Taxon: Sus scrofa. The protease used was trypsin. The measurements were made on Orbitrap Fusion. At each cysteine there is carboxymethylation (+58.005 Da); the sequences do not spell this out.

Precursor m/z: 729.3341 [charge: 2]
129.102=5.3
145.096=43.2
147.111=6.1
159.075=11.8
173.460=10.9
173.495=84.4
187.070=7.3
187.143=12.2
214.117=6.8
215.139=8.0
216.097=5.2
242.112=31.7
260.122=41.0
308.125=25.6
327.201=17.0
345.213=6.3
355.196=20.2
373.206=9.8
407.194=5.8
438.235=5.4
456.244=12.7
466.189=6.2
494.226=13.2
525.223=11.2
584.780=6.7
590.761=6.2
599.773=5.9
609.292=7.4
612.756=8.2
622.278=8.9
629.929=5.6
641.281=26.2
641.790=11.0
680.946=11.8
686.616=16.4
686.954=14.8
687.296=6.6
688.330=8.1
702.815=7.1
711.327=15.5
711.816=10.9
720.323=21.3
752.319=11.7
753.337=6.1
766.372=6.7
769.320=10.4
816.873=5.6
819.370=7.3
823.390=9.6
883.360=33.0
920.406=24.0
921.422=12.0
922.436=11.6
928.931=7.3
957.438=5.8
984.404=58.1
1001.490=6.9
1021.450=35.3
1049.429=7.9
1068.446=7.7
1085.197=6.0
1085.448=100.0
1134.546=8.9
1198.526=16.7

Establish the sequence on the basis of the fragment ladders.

Converting the precursor at m/z 729.3341 (2+) to neutral mass gives 1456.654 Da.

y ions: C-terminus first, starting mass water plus a proton (19.018):
y1 147.111: +128.093 = K
y2 308.125: +161.014 = C(+58.01)
y3 407.194: +99.069 = V
y4 494.226: +87.032 = S
y6 769.320: +275.094 = possibly M(+15.99) + Q
y7 883.360: +114.040 = N
y8 984.404: +101.044 = T
y9 1085.448: +101.044 = T
y10 1198.526: +113.078 = L/I
Last y -> MH+ (whole peptide): 259.13 = possibly K + M

The b ions, taken from the N-terminus, build up from a proton (1.007):
b2 159.075: +158.068 = possibly A + S, or G + T
b3 260.122: +101.047 = T
b4 373.206: +113.084 = L/I

Sequence with mass gaps: <158.068>TLTTN<275.094>SVCK. Mass does not tell L from I, so L stands for either.

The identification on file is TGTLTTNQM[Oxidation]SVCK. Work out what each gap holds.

158.068 = TG (calculated 158.069)
275.094 = QM[Oxidation] (calculated 275.094)
Calculated mass 1456.654 Da; observed 1456.654 Da.

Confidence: 99%
What each peak is: 1085.448 (y9); 984.404 (y8); 260.122 (b3); 1021.450 (y9-CH4SO); 883.360 (y7); 242.112 (b3-H2O); 308.125 (y2); 920.406 (y8-CH4SO); 720.323 (parent-H2O^2); 355.196 (b4-H2O); 1198.526 (y10); 494.226 (y4); 456.244 (b5-H2O); 187.143 (int TL-CO); 159.075 (b2); 769.320 (y6); 373.206 (b4); 1134.546 (y10-CH4SO); 215.139 (int TL); 345.213 (a4); 590.761 (y10-H2O^2); 147.111 (y1); 599.773 (y10^2); 407.194 (y3); 129.102 (y1-H2O); 216.097 (int TN)